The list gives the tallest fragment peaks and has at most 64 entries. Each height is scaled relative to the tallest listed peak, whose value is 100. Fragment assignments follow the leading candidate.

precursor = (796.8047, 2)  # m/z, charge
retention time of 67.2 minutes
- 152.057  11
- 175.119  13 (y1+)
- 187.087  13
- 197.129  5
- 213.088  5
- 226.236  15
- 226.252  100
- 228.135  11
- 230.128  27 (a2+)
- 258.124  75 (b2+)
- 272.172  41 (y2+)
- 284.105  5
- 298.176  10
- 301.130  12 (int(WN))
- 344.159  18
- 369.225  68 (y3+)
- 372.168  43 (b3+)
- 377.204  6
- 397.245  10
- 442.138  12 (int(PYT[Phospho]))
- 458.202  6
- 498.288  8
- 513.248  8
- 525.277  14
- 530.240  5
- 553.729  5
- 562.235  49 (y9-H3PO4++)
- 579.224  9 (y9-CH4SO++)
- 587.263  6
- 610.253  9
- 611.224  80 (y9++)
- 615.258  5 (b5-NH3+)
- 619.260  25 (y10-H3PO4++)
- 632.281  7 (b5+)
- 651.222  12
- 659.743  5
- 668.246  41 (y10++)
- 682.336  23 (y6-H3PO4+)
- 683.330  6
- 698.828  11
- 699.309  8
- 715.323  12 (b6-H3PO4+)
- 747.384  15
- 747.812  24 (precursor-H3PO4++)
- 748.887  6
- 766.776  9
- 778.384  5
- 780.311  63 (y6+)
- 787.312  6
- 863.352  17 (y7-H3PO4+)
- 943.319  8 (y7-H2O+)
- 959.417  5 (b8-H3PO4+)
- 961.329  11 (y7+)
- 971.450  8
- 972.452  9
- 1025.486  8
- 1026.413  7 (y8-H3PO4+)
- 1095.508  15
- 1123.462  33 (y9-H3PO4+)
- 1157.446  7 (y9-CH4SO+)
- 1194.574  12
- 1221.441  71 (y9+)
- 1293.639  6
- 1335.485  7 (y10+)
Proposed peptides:
#1 AWNPYT[Phospho]PM[Oxidation]S[Phospho]PPR (prob. 0.99)
Modifications: phosphorylation on T6, oxidation on M8 and phosphorylation on S9; Calculated monoisotopic mass: 1591.5932 Da; Backbone bonds with an ion: 7 of 11; Protein: Putative transcription elongation factor SPT5 homolog 1 (At4g08350, Q9STN3); Protein positions: 814-825; Taxon: Arabidopsis thaliana; Residues whose order the peaks leave open: A1-W2, P4-Y5, P7-S9

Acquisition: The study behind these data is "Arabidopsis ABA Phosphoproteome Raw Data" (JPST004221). Species sampled: Arabidopsis thaliana. The sample: strain: Col-0; genotype: wild type; material: root; treatment: abscisic acid (ABA); dose: 50 µM; time: 0 min; extract: phosphopeptide enrichment (HAMMOC). Proteins were proteolysed with trypsin. The mass spectrometer used was Q Exactive, with HCD as the fragmentation method.